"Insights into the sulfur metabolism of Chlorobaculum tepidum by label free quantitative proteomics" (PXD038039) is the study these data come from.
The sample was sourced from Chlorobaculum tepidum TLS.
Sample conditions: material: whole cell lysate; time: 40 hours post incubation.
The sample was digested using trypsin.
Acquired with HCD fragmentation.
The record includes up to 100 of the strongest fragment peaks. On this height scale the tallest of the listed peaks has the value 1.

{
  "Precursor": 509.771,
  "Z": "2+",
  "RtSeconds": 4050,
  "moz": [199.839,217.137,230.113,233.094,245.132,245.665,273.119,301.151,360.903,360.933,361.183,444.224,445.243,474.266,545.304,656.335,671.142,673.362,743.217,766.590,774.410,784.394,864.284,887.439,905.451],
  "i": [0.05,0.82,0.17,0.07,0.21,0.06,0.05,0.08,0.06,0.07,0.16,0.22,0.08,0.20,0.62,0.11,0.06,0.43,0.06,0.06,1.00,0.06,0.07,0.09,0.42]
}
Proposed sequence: IMTQALADR (high, 99%)
PTMs: none
Calculated monoisotopic mass: 1017.5277 Da
Cleavages seen: 6 of 8
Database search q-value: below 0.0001
Precursor neutral mass: 1017.527 Da
Order taken from the database: A7-R9
Ions assigned: a2 at 217.137, internal-TQ at 230.113, internal-MT at 233.094, b2 at 245.132, y2-NH3 at 273.119, internal-TQA at 301.151, y3 at 361.183, y8-H2O++ at 444.224, y4 at 474.266, y5 at 545.304, y6-NH3 at 656.335, y6 at 673.362, y7 at 774.410, y8-H2O at 887.439, y8 at 905.451